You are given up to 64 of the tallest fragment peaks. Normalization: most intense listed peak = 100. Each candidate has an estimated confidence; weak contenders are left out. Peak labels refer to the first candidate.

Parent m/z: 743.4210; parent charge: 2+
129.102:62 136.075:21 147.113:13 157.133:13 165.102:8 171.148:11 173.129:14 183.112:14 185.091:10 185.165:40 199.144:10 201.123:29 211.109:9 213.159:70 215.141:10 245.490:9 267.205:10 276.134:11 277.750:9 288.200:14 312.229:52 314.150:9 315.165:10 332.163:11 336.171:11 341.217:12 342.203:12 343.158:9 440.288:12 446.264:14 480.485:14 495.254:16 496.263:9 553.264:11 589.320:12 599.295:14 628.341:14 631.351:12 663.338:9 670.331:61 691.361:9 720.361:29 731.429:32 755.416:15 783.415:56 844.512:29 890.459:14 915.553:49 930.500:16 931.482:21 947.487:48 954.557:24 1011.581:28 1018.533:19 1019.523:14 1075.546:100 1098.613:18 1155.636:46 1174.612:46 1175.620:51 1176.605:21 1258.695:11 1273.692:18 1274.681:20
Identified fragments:
y1 +K: 147.11
y5: 663.34
y6 +G: 720.36
y8 +GI: 890.46
y9 +G: 947.49
y10 +A: 1018.53
y11 +G: 1075.55
y12 +V: 1174.61
y13 +V: 1273.69
b2 +VL: 213.16
b3 +V: 312.23
y1-H2O: 129.10
y13-H2O(2+): 628.34
a2: 185.17
y12+i: 1175.62
Peptide matches:
- VLVVGAGGIGC[Carboxymethyl]ELLK (near certain, 99%)
Modifications: carboxymethylation on C11; Molecular formula: C66H116N16O20S; Bonds covered: 9 of 14; Precursor neutral mass: 1484.827 Da; Stretches of unproven order: V1-L2, G8-I9, C11-L14
Looks chimeric with: EVENVAITALEGLK, 2+, precursor 743.41. Ions: y4 446.26, y7 731.43, y8 844.51, y9 915.55

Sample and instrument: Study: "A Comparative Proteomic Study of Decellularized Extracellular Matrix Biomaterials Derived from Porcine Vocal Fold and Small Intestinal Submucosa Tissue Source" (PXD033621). The sample was taken from Sus scrofa. Conditions of this sample: material: vocal fold; treatment: decellularized. Enzyme used for proteolysis: trypsin. MS instrument: Orbitrap Fusion.